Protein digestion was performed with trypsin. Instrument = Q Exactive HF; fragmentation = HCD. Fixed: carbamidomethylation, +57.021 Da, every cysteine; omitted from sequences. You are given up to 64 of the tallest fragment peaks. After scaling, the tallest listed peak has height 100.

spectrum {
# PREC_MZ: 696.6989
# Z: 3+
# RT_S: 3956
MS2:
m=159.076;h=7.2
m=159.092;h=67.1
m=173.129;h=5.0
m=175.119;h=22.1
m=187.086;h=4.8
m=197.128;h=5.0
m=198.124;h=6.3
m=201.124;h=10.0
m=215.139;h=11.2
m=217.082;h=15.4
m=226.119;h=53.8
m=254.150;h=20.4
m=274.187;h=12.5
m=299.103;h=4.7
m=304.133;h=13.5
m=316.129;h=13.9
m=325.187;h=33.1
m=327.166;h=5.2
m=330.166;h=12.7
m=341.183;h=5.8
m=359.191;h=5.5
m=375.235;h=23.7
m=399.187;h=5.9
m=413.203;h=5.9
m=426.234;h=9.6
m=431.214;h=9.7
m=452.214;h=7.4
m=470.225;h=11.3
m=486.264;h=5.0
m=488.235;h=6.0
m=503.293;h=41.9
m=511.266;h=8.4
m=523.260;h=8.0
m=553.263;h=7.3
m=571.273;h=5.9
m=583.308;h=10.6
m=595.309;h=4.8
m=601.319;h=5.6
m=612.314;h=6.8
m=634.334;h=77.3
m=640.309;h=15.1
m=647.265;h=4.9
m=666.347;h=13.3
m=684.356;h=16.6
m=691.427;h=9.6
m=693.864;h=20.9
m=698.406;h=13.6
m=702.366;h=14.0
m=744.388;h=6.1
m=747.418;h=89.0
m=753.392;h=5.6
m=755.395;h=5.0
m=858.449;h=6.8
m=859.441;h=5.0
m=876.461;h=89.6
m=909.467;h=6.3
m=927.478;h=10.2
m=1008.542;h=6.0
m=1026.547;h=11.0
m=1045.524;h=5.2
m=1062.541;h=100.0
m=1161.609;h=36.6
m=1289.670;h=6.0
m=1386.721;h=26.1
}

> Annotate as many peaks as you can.
1062.541 is y8, 876.461 is y7, 747.418 is y6, 634.334 is y5, 159.092 is W immonium, 226.119 is internal-PQ, 503.293 is y4, 1161.609 is y9, 325.187 is internal-PQV, 1386.721 is y11, 375.235 is y3, 175.119 is y1, 693.864 is y11²⁺, 254.150 is b3-H2O, 684.356 is b7-H2O, 217.082 is internal-SE, 640.309 is internal-PQVWE, 702.366 is b7, 316.129 is internal-WE, 330.166 is internal-ISE, 274.187 is y2, 470.225 is b5-H2O, 215.139 is internal-LT, 1026.547 is b10, 583.308 is b6-H2O, 927.478 is b9, 201.124 is internal-SI, 431.214 is internal-SELT, 426.234 is internal-TPQV, 511.266 is internal-PQVW, 523.260 is y8-NH3²⁺, 159.076 is b2, 858.449 is y7-H2O, 198.124 is internal-PQ-CO, 909.467 is b9-H2O, 744.388 is y12²⁺, 488.235 is b5, 1289.670 is y10, 1008.542 is b10-H2O, 341.183 is b4-H2O, 753.392 is internal-PQVWEI, 601.319 is b6, 359.191 is b4, 327.166 is internal-TPQ, 173.129 is internal-SI-CO, 486.264 is y4-NH3, 859.441 is y7-NH3, 197.128 is internal-LT-H2O

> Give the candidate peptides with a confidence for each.
ASISELTPQVWEIMQTVR, very strong